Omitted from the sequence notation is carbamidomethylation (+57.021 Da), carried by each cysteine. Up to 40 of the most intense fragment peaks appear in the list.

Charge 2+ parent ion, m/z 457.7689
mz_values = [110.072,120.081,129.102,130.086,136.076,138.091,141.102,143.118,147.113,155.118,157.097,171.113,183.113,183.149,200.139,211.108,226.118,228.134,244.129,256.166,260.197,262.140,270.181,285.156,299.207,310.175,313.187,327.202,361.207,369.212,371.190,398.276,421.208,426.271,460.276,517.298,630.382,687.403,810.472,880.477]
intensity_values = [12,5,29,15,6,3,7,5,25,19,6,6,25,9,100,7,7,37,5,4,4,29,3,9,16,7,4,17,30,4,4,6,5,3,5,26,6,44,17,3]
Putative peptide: NLGIGVVDK (99%)
Elemental formula: C40H71N11O13
Precursor error: -0.0 ppm
Matched intensity: 72%
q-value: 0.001
Protein match: Protein anon-37Cs isoform X2 (LOC118281121, A0A9R0DJV7)
Residues: 302-310
Organism: Spodoptera frugiperda
Marked peaks:
| m/z | ion |
|---|---|
| 200.139 | a2 |
| 687.403 | y7 |
| 228.134 | b2 |
| 361.207 | y3 |
| 129.102 | y1-H2O |
| 262.140 | y2 |
| 517.298 | y5 |
| 147.113 | y1 |
| 327.202 | GIGV internal |
| 130.086 | y1-NH3 |
| 285.156 | b3 |
| 211.108 | b2-NH3 |
| 171.113 | LG internal |
| 157.097 | GV internal |
| 630.382 | y6 |
| 143.118 | LG-CO internal |
| 244.129 | y2-H2O |
| 460.276 | y4 |
| 371.190 | GVVD internal |
| 256.166 | GVV internal |
| 270.181 | IGV internal |

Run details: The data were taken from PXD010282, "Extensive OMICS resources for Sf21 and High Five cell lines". Species in the dataset: Spodoptera frugiperda and Trichoplusia ni. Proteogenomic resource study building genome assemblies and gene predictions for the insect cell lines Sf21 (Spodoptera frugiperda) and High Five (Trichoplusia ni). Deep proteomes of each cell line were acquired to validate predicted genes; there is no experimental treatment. The enzyme used for digestion was trypsin. The software merged each recognised isotope cluster into one peak at charge 1.